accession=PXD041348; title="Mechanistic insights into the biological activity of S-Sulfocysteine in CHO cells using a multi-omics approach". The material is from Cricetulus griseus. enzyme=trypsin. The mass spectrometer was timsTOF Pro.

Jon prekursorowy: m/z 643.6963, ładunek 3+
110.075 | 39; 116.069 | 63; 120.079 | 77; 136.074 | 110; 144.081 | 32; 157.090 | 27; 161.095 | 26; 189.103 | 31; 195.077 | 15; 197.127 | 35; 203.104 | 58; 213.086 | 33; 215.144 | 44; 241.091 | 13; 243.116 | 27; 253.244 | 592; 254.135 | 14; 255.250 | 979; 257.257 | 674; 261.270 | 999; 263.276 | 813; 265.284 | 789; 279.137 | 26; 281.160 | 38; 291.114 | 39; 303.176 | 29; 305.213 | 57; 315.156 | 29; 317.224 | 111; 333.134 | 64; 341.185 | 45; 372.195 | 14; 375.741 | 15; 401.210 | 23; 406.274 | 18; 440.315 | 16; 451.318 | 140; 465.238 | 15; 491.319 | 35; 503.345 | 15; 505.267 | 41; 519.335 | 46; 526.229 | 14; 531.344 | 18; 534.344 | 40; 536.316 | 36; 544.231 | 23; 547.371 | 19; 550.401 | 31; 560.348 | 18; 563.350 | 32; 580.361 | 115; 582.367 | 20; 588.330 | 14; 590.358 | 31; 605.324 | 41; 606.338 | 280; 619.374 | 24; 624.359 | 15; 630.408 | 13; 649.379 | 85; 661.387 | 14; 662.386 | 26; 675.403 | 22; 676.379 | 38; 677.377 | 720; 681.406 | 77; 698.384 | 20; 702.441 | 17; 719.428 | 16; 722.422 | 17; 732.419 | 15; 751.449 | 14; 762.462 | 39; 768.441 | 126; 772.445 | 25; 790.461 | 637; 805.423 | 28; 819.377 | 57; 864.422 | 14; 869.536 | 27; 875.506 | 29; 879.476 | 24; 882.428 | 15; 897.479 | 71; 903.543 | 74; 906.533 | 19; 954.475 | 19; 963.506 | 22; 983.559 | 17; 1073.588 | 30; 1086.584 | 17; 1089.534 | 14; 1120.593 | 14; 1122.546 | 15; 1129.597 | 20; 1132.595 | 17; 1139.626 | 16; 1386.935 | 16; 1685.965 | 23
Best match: [TMTpro]-SVDAILEESTEK[TMTpro] 0.99
Mass error: +3.7 ppm
Bond coverage: 10 of 11
Order not shown by the fragments: S1-V2
Fragment assignments:
whole tag 305.21
y1 451.32
b2 491.32
y2 580.36
b3-H2O 588.33
b3 606.34
a4 649.38
b4 677.38
y3 681.41
a5 762.46
y4 768.44
b5-H2O 772.45
b5 790.46
y5-H2O 879.48
y5 897.48
b6 903.54